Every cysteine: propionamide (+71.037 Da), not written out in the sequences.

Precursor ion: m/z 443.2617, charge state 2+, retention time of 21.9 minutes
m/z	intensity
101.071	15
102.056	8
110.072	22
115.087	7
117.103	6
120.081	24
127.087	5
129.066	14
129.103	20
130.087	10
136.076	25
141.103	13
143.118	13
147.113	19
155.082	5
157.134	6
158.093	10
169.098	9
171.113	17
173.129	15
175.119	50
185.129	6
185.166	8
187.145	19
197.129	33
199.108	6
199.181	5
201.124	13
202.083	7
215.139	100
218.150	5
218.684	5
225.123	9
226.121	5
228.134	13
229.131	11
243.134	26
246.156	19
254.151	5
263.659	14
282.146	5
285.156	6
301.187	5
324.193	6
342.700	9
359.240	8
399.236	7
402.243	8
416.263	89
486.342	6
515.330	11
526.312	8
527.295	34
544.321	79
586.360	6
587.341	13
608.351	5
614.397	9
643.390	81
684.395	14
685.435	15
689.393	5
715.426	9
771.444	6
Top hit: EIVQGIAR (almost certain)
Elemental formula: C38H68N12O12; Theoretical neutral mass: 884.5080 Da; Share of listed intensity explained: 58%; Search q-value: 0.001
Peaks accounted for: 175.119 [y1], 246.156 [y2], 359.240 [y3], 416.263 [y4], 544.321 [y5], 643.390 [y6], 243.134 [b2], 158.093 [y1-NH3], 229.131 [y2-NH3], 399.236 [y4-NH3], 527.295 [y5-NH3], 225.123 [b2-H2O], 324.193 [b3-H2O], 102.056 [a1], 215.139 [a2], 143.118 [internal GI-CO], 157.134 [internal IA-CO], 171.113 [internal GI], 185.129 [internal IA], 228.134 [internal VQ], 285.156 [internal VQG], 101.071 [imm(Q)]

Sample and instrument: enzyme=trypsin. Instrument = Q Exactive.